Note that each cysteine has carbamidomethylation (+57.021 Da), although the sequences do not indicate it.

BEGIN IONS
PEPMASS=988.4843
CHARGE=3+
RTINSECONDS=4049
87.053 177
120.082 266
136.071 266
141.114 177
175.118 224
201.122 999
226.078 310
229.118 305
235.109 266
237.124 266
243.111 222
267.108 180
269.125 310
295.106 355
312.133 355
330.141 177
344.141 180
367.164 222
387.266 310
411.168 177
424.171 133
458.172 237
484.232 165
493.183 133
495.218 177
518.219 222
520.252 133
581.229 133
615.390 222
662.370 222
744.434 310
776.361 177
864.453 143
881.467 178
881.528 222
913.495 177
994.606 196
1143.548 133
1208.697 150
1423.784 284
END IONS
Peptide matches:
  NQSVGENYTTDM[Oxidation]AITNTLIHELDVLR (prob. 90%)
Monoisotopic mass: 2962.4342 Da; Explained intensity: 36%; Bond coverage: 10 of 25; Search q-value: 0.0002
Interpreted peaks:
  175.118 y1
  387.266 y3
  615.390 y5
  744.434 y6
  881.467 y7
  994.606 y8
  1208.697 y10
  1423.784 y12
  243.111 b2
  330.141 b3
  864.453 y7-NH3
  226.078 b2-NH3
  312.133 b3-H2O
  87.053 a1
  495.218 int HELD

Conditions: For digestion, trypsin was used.